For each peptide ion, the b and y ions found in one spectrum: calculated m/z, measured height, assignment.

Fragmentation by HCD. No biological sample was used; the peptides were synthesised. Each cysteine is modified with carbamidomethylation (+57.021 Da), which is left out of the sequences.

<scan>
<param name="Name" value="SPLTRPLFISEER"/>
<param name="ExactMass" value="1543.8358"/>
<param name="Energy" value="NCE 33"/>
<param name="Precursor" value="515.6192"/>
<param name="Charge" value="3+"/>
<MZ>175.119 185.092 278.166 298.176 304.162 317.164 326.692 383.235 433.204 456.769 495.766 520.236 555.325 573.817 624.341 633.320 680.883 685.869 729.409 765.462 780.389 912.530 990.525</MZ>
<relInt>8 12 2 2 19 1 1 2 4 2 1 32 2 5 58 14 100 1 17 5 6 7 8</relInt>
<ion>"y1" "b2" "b5^2" "b3" "y2" "y5^2" "b6^2" "b7^2" "y3" "b8^2" "y8^2" "y4" "b5" "y9^2" "y10^2" "y5" "y11^2" "b12^2" "y12^2" "b7" "y6" "b8" "y8"</ion>
</scan>

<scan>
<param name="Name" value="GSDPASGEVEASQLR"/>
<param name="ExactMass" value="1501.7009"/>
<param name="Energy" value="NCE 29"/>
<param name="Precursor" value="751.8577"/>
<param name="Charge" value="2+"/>
<MZ>145.061 175.119 260.088 288.203 357.140 416.262 428.178 503.294 515.210 572.231 574.331 622.318 679.831 701.274 703.373 800.342 802.442 931.484 988.506 1075.538 1146.575 1243.628</MZ>
<relInt>2 9 6 6 10 5 12 15 12 4 27 100 5 9 50 5 47 20 80 95 34 23</relInt>
<ion>"b2" "y1" "b3" "y2" "b4" "y3" "b5" "y4" "b6" "b7" "y5" "y12^2" "y13^2" "b8" "y6" "b9" "y7" "y8" "y9" "y10" "y11" "y12"</ion>
</scan>

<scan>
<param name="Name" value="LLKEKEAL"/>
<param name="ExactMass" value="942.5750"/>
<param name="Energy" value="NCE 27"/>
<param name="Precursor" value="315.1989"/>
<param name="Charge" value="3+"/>
<MZ>132.102 203.139 227.175 359.211 371.229 406.747 415.753 460.277 589.319 717.414</MZ>
<relInt>61 13 7 66 15 35 100 13 74 60</relInt>
<ion>"y1" "y2" "b2" "y6^2" "b6^2" "b7^2" "y7^2" "y4" "y5" "y6"</ion>
</scan>

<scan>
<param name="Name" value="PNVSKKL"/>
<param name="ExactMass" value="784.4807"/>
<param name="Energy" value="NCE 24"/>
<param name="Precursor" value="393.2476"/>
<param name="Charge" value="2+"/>
<MZ>132.102 212.103 260.197 311.171 327.700 344.721 388.292 398.203 475.324 526.298 574.392 654.393 688.435</MZ>
<relInt>28 81 36 30 93 15 6 8 44 17 81 13 100</relInt>
<ion>"y1" "b2" "y2" "b3" "b6^2" "y6^2" "y3" "b4" "y4" "b5" "y5" "b6" "y6"</ion>
</scan>

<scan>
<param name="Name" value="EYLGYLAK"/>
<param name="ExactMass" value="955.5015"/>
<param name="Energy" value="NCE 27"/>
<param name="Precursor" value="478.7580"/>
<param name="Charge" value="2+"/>
<MZ>147.113 218.150 293.113 331.234 332.705 414.237 494.297 551.319 664.403 827.466</MZ>
<relInt>7 13 9 18 16 1 12 100 48 3</relInt>
<ion>"y1" "y2" "b2" "y3" "y6^2" "y7^2" "y4" "y5" "y6" "y7"</ion>
</scan>

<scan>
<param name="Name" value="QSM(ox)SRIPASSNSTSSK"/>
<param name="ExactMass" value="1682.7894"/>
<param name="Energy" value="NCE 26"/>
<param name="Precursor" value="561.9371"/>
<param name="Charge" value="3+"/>
<MZ>216.098 360.179 399.185 422.225 483.230 509.257 617.823 623.299 661.339 710.332 719.350 734.857 778.373 797.364 868.401 965.453</MZ>
<relInt>14 14 14 7 86 21 7 50 36 43 14 50 57 100 36 71</relInt>
<ion>"b2" "b6^2" "y8^2" "y4" "y10^2" "y5" "y12^2" "y6" "y13^2" "y7" "b6" "y14^2" "y15^2" "y8" "y9" "y10"</ion>
</scan>

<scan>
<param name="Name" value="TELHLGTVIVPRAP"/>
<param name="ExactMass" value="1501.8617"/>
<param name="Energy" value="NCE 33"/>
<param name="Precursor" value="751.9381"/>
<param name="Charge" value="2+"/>
<MZ>116.071 231.098 440.262 481.241 539.330 580.351 594.325 636.893 651.346 652.414 694.406 851.462 852.530 909.552 964.546 1022.636 1063.615 1159.695 1272.779</MZ>
<relInt>4 14 35 48 13 33 27 11 7 18 4 5 13 100 6 66 7 14 3</relInt>
<ion>"y1" "b2" "y4" "b4" "y5" "y11^2" "b5" "y12^2" "b6" "y6" "b13^2" "b8" "y8" "y9" "b9" "y10" "b10" "y11" "y12"</ion>
</scan>

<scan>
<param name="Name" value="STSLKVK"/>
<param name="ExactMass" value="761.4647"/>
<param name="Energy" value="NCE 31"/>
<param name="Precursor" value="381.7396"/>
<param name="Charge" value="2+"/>
<MZ>147.113 189.087 246.181 287.700 338.224 374.276 487.360 574.392 616.366 675.440</MZ>
<relInt>30 35 25 8 13 26 24 100 2 11</relInt>
<ion>"y1" "b2" "y2" "y5^2" "y6^2" "y3" "y4" "y5" "b6" "y6"</ion>
</scan>

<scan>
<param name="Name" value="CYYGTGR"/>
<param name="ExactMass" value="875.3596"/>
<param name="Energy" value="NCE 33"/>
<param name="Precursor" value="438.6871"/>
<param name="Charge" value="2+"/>
<MZ>175.119 232.140 324.101 333.188 390.210 487.165 553.273 716.336</MZ>
<relInt>6 3 11 4 48 2 100 18</relInt>
<ion>"y1" "y2" "b2" "y3" "y4" "b3" "y5" "y6"</ion>
</scan>

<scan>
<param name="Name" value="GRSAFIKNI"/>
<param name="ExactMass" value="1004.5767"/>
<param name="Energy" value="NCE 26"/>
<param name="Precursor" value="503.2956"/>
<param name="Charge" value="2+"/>
<MZ>132.102 214.130 246.145 372.199 374.240 380.727 437.748 487.324 519.267 632.352 760.446 792.461</MZ>
<relInt>2 2 42 2 16 10 63 3 14 70 100 1</relInt>
<ion>"y1" "b2" "y2" "b4" "y3" "b7^2" "b8^2" "y4" "b5" "b6" "b7" "y7"</ion>
</scan>

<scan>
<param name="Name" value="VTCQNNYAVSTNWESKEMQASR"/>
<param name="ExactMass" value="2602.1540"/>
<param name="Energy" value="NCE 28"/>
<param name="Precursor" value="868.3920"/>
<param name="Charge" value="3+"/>
<MZ>175.119 201.123 333.188 461.247 468.732 592.287 603.255 626.293 683.314 721.330 733.838 777.354 826.888 849.425 862.407 880.362 936.457 943.939 1000.960 1057.982 1065.499 1122.011 1202.026 1251.579 1252.550 1365.622 1466.669 1553.701 1652.770</MZ>
<relInt>6 18 8 9 7 15 7 9 7 18 19 73 51 11 100 5 27 58 36 57 20 39 27 9 8 11 8 23 9</relInt>
<ion>"y1" "b2" "y3" "y4" "y8^2" "y5" "b5" "y10^2" "y11^2" "y6" "y12^2" "y13^2" "y14^2" "y7" "y15^2" "b7" "y8" "y16^2" "y17^2" "y18^2" "y9" "y19^2" "y20^2" "y10" "y21^2" "y11" "y12" "y13" "y14"</ion>
</scan>

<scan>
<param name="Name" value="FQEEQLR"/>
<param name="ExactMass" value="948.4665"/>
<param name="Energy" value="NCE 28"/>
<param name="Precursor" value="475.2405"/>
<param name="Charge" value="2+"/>
<MZ>175.119 276.134 288.203 401.706 405.177 416.262 545.304 674.347 802.405</MZ>
<relInt>6 27 5 6 3 8 17 100 10</relInt>
<ion>"y1" "b2" "y2" "y6^2" "b3" "y3" "y4" "y5" "y6"</ion>
</scan>